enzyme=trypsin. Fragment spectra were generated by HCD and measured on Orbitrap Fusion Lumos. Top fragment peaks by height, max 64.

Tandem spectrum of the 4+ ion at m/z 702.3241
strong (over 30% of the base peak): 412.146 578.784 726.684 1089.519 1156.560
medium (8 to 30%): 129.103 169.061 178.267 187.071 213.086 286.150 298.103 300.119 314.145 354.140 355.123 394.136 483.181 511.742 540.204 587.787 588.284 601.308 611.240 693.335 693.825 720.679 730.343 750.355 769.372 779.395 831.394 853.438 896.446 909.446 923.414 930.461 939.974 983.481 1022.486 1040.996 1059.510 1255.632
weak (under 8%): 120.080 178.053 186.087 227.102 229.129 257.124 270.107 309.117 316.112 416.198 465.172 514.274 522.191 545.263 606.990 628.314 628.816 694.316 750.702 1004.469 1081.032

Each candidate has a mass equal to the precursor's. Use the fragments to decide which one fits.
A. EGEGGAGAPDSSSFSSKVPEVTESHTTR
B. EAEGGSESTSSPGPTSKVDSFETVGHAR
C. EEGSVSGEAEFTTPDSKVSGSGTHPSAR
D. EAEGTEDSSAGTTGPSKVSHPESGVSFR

The peptide is EGEGGAGAPDSSSFSSKVPEVTESHTTR (A).

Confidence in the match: firm, 99%
Fragment annotation:
* 726.684 = y20 3+
* 1156.560 = y10
* 578.784 = y10 2+
* 1089.519 = y20 2+
* 412.146 = b5-H2O
* 831.394 = y7
* 187.071 = b2
* 540.204 = b7-H2O
* 983.481 = y18 2+
* 355.123 = b4-H2O
* 169.061 = b2-H2O
* 213.086 = PD internal
* 601.308 = y5
* 939.974 = y17 2+
* 483.181 = b6-H2O
* 298.103 = b3-H2O
* 1040.996 = y19 2+
* 730.343 = y6
* 930.461 = y8
* 354.140 = ESH internal
* 769.372 = y22 3+
* 611.240 = b8-H2O
* 1059.510 = y9
* 750.355 = y21 3+
* 896.446 = y16 2+
* 300.119 = PDS internal
* 779.395 = y14 2+
* 1255.632 = y11
* 186.087 = GGA internal
* 227.102 = PE internal
* 514.274 = y4
* 316.112 = b3
* 628.816 = y11 2+ isotope
* 416.198 = y7 2+
* 628.314 = y11 2+
* 120.080 = immonium F
* 257.124 = GAGA internal